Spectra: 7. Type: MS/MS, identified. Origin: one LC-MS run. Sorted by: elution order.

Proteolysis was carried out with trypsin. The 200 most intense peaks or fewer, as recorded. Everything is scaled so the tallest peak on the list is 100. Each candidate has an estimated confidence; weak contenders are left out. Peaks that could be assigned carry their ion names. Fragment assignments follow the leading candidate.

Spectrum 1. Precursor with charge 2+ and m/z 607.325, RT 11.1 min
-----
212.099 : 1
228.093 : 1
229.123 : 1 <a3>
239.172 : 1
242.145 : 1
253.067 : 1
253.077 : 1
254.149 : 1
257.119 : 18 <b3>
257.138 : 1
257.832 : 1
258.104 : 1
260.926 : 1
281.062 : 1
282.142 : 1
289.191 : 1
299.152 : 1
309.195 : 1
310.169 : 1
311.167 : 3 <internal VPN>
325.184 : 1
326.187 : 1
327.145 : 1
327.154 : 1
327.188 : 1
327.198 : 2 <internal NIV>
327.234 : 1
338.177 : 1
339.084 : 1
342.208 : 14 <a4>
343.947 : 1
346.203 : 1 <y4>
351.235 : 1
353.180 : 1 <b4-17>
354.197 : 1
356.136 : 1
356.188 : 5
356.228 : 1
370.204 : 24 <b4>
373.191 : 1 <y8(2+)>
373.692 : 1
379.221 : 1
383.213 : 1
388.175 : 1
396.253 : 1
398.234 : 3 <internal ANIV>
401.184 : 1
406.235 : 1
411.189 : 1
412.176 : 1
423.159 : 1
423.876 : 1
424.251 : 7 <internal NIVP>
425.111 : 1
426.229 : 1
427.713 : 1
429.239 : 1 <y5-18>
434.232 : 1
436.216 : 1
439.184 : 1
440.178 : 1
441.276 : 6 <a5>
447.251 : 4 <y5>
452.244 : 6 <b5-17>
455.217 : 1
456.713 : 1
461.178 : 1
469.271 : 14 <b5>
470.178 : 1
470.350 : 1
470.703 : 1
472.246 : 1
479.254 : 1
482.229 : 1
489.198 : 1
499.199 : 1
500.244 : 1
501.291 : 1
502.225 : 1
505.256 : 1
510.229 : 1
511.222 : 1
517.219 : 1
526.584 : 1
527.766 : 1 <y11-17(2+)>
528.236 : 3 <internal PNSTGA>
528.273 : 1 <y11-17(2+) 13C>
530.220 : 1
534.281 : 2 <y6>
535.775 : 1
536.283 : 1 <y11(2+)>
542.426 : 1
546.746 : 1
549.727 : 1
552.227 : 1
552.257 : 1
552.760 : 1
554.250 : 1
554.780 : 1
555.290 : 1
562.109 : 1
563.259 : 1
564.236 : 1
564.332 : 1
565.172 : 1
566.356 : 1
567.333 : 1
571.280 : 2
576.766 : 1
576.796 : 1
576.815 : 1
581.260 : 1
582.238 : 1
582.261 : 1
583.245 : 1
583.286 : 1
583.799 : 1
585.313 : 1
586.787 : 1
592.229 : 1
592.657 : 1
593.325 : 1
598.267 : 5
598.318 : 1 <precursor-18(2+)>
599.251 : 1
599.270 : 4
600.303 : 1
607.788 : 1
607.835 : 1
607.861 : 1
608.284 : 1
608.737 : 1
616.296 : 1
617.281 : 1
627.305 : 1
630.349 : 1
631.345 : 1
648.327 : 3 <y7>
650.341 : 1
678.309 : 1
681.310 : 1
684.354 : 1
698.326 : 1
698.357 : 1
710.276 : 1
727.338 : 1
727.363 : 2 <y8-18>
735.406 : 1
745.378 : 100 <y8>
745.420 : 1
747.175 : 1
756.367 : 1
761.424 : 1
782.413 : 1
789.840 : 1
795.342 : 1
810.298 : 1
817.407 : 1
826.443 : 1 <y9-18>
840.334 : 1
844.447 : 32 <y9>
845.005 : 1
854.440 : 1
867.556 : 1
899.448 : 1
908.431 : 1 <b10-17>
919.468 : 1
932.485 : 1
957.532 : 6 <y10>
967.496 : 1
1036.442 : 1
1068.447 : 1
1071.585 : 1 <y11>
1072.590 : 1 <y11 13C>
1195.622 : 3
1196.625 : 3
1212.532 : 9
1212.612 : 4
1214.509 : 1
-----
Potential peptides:
1) AANIVPNSTGAAK (0.99)
Explained intensity: 70%
Backbone bonds with an ion: 8 of 12
Neutral mass: 1212.635 Da
Termini: one end was not made by the enzyme
Residues whose order the peaks leave open: G10-K13

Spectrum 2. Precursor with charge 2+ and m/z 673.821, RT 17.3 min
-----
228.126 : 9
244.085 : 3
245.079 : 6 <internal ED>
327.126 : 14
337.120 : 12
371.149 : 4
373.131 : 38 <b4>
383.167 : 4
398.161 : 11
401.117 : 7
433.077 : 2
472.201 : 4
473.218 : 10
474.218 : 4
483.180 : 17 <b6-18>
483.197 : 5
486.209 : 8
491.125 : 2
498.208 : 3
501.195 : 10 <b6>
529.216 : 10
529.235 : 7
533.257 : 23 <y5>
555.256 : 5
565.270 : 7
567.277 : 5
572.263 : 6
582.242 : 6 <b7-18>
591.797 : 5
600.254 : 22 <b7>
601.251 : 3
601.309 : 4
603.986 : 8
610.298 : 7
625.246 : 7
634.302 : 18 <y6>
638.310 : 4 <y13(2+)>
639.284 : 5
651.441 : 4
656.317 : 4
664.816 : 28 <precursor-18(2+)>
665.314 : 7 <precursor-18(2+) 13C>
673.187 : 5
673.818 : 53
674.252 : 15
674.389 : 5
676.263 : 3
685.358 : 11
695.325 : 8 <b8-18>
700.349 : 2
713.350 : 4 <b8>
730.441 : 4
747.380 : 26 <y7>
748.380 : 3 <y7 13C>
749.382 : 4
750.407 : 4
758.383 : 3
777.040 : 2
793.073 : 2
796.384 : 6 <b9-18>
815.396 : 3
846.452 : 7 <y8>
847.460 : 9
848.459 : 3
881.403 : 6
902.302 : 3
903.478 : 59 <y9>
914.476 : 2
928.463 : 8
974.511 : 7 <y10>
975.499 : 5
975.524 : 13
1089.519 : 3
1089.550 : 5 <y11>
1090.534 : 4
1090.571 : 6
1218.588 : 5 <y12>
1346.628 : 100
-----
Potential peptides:
1) AGEDAGVLTEEGAK (0.99)
Explained intensity: 40%
Backbone bonds with an ion: 9 of 13
Neutral mass: 1345.627 Da
Termini: one end was not made by the enzyme
Residues whose order the peaks leave open: E10-K14

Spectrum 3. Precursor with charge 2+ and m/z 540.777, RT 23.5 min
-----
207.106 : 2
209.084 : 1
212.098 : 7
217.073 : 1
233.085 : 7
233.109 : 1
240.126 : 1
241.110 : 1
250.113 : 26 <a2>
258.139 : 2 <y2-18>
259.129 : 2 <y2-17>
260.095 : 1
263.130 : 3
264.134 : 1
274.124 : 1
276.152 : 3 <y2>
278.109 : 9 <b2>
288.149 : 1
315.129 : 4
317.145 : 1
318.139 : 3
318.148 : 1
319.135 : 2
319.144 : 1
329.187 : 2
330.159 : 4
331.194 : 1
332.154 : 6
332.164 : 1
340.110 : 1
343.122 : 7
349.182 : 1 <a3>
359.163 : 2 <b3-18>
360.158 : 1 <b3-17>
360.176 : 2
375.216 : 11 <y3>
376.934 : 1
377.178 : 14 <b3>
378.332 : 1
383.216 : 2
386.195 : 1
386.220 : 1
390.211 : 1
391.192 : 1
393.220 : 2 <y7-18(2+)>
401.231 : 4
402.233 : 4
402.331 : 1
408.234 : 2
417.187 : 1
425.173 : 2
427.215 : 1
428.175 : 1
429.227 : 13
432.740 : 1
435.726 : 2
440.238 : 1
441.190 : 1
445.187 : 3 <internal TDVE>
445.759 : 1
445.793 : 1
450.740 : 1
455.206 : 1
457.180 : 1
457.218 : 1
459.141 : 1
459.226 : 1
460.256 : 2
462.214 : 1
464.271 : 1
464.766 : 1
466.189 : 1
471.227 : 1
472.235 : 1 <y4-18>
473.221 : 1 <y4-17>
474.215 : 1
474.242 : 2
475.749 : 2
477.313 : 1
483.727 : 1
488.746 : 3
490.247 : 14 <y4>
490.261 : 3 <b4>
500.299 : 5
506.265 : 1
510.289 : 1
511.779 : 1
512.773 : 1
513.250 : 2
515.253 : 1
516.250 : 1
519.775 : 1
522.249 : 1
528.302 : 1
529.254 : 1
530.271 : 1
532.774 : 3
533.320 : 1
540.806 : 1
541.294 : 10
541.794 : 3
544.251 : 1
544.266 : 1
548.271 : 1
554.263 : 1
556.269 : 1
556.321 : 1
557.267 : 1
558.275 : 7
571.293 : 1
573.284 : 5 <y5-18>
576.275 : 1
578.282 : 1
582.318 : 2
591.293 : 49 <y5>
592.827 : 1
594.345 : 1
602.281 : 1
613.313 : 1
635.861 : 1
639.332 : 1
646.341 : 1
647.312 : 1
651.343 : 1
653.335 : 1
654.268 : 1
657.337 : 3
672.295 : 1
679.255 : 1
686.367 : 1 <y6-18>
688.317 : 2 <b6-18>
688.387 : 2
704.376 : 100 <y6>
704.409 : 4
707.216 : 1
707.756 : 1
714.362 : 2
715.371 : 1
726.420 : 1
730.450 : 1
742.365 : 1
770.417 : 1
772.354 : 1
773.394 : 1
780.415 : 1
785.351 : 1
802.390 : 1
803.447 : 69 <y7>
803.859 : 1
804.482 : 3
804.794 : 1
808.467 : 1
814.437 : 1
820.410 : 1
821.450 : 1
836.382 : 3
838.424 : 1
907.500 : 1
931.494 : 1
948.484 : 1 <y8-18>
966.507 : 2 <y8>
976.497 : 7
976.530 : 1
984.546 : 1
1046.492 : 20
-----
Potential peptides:
1) NYVITDVEK (0.99)
Explained intensity: 55%
Backbone bonds with an ion: 7 of 8
Neutral mass: 1079.539 Da
Termini: one end was not made by the enzyme
Residues whose order the peaks leave open: E8-K9

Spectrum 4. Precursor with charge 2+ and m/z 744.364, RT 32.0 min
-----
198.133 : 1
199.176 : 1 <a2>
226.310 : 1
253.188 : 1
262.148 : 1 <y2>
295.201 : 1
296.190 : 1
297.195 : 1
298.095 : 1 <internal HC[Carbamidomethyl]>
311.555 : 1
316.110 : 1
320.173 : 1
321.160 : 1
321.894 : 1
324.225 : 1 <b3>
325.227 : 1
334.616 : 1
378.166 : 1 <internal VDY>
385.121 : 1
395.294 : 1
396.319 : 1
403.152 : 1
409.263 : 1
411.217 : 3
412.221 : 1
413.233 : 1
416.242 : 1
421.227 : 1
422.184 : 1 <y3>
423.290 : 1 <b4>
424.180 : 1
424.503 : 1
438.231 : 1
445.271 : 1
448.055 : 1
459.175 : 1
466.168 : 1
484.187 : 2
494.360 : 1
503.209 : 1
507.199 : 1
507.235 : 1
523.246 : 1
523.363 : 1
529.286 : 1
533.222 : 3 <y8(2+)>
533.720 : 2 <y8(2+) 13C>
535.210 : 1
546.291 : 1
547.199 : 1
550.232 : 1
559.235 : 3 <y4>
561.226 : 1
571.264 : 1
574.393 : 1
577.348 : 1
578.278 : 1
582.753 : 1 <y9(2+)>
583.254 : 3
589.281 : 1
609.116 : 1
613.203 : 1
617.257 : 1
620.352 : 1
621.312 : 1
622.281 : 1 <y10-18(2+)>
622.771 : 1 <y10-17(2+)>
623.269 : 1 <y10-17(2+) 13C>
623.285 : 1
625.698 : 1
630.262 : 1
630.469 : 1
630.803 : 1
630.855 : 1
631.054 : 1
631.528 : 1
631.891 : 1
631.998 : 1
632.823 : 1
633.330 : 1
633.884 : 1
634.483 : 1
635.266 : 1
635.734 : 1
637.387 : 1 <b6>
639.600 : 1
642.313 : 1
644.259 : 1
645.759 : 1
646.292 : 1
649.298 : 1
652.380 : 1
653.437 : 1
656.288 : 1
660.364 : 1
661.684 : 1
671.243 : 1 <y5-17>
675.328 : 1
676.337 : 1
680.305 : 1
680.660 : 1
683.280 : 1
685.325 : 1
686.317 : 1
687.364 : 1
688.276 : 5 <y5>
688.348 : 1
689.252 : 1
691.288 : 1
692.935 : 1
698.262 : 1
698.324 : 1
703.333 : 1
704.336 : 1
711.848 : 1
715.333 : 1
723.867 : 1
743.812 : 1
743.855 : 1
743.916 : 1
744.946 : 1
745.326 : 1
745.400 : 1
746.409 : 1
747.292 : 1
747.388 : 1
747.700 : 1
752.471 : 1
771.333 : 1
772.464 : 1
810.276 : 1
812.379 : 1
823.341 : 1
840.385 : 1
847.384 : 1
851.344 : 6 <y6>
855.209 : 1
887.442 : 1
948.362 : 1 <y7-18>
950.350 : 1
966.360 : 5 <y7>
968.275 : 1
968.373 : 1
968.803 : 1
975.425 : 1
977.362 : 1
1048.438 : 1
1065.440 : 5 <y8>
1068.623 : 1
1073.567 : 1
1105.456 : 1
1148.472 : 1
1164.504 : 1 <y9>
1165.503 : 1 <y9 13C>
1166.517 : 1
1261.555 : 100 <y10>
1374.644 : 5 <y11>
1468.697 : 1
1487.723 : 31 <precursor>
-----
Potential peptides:
1) LLPVVDYEHC[Carbamidomethyl]SR (0.99)
Explained intensity: 76%
Backbone bonds with an ion: 10 of 11
Protein's organism: Homo sapiens
Neutral mass: 1486.713 Da
Termini: one end was not made by the enzyme
Residues whose order the peaks leave open: S11-R12

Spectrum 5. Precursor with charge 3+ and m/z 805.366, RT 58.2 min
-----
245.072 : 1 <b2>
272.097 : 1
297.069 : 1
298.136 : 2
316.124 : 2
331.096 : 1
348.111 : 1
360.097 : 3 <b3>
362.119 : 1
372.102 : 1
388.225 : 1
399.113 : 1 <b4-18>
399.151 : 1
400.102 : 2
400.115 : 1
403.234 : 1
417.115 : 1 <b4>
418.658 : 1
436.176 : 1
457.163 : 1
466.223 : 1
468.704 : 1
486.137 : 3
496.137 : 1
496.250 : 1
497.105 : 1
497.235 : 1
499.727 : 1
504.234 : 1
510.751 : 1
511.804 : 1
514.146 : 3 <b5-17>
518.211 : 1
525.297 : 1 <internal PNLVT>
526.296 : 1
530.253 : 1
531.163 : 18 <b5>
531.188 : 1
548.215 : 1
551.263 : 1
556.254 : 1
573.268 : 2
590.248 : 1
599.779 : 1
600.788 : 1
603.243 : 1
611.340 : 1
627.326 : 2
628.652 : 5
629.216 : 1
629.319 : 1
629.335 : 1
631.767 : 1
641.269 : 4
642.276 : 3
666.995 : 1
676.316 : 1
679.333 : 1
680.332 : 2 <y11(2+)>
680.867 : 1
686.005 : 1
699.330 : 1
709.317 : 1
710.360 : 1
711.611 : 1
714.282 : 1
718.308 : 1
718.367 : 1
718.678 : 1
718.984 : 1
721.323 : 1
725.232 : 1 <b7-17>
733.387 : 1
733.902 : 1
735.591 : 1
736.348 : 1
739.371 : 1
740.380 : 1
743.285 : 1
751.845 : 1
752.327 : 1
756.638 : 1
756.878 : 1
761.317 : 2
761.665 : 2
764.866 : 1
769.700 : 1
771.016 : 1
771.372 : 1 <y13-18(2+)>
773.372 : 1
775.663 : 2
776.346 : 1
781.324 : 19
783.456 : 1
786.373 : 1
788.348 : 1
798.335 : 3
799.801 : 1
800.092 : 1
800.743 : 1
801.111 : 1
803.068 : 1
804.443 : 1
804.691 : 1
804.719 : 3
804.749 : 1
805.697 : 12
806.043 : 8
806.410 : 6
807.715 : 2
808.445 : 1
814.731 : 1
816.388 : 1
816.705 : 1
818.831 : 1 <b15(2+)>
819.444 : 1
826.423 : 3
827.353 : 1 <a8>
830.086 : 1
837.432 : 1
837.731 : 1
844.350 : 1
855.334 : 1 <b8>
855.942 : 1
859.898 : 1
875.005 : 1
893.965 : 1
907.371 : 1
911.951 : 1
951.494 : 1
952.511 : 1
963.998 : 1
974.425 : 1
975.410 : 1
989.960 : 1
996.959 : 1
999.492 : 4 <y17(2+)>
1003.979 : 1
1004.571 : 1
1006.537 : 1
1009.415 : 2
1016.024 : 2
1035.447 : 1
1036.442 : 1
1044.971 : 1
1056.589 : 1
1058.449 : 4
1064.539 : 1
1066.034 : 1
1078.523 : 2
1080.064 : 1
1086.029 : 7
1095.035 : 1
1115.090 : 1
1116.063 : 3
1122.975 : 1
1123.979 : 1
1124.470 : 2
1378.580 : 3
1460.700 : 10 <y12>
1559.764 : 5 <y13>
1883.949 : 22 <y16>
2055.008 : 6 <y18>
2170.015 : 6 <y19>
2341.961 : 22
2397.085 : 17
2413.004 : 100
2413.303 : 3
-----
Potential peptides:
1) DEDGNPNLVTDEHAEVIDYIR (0.90)
Explained intensity: 19%
Backbone bonds with an ion: 8 of 20
Neutral mass: 2413.076 Da
Termini: one end was not made by the enzyme
Residues whose order the peaks leave open: D1-E2, P6-L8, D11-E15, V16-R21

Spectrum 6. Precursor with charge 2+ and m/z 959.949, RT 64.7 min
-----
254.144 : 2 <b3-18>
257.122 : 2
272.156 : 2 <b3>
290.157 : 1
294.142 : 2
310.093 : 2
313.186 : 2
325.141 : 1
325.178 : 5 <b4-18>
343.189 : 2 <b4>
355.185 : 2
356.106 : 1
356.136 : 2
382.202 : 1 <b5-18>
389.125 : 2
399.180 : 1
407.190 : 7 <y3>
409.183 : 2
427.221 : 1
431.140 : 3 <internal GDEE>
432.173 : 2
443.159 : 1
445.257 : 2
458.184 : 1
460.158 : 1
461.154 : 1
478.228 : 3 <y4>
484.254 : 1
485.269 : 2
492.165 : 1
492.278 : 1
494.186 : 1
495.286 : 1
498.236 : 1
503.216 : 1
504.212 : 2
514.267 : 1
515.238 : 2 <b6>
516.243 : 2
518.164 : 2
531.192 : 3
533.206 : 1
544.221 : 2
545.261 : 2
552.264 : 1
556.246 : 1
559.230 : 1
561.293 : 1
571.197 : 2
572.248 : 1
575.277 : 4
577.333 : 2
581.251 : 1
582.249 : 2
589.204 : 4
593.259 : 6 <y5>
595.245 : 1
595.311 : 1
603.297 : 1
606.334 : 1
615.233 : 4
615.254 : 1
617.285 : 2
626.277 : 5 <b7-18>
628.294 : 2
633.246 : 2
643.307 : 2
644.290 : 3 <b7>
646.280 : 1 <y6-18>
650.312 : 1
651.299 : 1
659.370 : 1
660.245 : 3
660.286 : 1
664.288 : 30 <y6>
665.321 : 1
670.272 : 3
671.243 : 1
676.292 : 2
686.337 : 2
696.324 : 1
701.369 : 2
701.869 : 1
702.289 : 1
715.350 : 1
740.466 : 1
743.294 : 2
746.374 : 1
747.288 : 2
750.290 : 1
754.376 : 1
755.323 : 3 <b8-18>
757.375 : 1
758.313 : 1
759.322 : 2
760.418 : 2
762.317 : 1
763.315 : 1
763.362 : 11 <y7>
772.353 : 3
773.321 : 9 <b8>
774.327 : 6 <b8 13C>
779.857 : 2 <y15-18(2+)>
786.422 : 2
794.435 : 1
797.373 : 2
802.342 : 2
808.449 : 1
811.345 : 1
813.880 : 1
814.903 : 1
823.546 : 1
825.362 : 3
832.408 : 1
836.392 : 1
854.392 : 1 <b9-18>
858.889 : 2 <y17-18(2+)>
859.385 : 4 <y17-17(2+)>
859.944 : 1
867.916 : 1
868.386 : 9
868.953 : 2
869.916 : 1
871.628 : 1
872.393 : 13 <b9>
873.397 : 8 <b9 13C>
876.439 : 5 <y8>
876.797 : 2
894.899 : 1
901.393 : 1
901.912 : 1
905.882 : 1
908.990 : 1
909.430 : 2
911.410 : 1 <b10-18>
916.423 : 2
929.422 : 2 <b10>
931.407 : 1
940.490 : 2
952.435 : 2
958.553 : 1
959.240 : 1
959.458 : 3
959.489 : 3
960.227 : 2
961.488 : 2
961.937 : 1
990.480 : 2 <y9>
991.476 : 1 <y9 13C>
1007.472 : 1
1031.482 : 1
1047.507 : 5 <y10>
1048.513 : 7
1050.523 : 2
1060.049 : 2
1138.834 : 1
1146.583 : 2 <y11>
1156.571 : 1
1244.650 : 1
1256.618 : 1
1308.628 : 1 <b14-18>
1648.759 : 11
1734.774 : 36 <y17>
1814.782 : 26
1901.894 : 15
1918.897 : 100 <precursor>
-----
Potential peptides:
1) AISAGDEEVGNLVADAMEK (0.99)
Explained intensity: 52%
Backbone bonds with an ion: 14 of 18
Neutral mass: 1917.883 Da
Termini: one end was not made by the enzyme
Residues whose order the peaks leave open: A1-I2, G5-D6, M17-K19

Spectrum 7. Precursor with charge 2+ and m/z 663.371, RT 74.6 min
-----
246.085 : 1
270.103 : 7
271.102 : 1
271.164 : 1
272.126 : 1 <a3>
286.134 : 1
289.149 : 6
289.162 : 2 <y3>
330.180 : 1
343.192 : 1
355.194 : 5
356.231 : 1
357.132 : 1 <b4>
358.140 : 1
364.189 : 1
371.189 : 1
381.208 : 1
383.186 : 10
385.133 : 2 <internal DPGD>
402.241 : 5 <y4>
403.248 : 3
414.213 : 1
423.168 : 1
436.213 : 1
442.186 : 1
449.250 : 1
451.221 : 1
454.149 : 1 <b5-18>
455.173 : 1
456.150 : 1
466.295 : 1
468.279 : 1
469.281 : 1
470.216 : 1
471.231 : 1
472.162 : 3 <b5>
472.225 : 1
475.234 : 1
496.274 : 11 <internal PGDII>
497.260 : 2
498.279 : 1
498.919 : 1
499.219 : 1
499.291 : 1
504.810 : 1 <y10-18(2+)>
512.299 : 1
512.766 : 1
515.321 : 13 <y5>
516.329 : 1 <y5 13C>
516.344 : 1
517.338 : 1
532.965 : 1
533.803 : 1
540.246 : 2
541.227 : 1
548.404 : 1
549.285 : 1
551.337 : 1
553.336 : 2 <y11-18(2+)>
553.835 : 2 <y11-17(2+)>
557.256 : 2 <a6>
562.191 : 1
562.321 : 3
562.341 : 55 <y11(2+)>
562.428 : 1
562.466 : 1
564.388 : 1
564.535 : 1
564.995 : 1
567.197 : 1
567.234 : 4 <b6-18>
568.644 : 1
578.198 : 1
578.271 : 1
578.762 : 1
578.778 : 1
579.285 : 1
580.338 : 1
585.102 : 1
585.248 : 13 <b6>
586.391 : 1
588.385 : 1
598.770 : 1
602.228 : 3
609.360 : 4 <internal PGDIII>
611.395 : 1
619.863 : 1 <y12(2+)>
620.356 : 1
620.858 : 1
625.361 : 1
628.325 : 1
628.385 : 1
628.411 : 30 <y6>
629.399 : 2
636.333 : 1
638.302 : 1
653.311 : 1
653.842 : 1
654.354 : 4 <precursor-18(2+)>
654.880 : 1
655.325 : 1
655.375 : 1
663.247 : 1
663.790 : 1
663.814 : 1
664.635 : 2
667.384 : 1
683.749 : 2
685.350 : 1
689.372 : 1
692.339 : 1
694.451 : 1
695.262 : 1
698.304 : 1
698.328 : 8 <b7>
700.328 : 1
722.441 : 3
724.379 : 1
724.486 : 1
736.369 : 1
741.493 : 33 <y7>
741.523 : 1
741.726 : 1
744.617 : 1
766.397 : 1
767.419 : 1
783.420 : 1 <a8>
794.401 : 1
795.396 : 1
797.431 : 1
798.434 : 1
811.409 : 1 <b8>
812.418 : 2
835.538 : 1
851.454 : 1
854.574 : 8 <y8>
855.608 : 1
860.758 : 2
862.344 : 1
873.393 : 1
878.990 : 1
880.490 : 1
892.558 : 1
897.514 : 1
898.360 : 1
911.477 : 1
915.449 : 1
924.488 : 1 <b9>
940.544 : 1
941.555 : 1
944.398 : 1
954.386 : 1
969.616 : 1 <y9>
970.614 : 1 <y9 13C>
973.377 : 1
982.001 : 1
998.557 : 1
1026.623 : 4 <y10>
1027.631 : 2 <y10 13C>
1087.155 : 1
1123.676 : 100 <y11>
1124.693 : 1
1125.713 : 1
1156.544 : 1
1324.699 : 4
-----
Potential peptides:
1) SDPGDIIILLGGR (0.99)
Explained intensity: 67%
Backbone bonds with an ion: 10 of 12
Neutral mass: 1324.727 Da
Termini: one end was not made by the enzyme
Residues whose order the peaks leave open: G11-R13